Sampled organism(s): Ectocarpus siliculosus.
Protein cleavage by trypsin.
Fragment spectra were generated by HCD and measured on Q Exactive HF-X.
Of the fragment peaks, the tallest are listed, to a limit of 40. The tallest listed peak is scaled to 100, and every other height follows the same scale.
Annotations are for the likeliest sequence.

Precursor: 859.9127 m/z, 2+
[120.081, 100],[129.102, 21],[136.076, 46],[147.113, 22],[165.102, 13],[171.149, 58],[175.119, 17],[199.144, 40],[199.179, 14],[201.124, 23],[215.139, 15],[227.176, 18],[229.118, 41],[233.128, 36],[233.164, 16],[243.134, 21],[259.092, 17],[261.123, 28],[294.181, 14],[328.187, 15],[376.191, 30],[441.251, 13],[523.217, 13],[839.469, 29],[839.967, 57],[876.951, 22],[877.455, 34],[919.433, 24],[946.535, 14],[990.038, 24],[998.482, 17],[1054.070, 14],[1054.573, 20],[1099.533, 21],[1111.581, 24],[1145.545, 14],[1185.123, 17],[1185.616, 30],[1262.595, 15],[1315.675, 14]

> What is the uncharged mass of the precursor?
Neutral mass: 1717.811 Da; formula: (m/z − 1.00728) × 2.

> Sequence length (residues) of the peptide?
Residue count: 14.

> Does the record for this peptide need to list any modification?
No, none.

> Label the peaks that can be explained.
- y1 +K, 147.113
- y2 +F, 294.181
- y3 +F, 441.251
- y8, 998.482
- y9 +T, 1099.533
- y10 +Y, 1262.595
- b2 +VV, 199.144
- b3 +E, 328.187
- y1-H2O, 129.102
- a2, 171.149
- Imm-F, 120.081
- Imm-Y, 136.076

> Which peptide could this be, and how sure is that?
VVEEYTADEELFFK, probability 99%

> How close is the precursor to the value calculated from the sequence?
The theoretical value, m/z 859.9116, yields a relative error of +1.3 ppm.

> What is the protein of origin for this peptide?
Cytochrome c peroxidase, mitochondrial (Esi_0095_0043, D8LU51), residues 320 to 333.

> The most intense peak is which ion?
Ion: Imm-F. m/z: 120.081. Corresponds to the immonium ion of phenylalanine.

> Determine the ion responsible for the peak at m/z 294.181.
m/z 294.181 corresponds to y2, i.e. the last 2 residues (FK), charge 1+.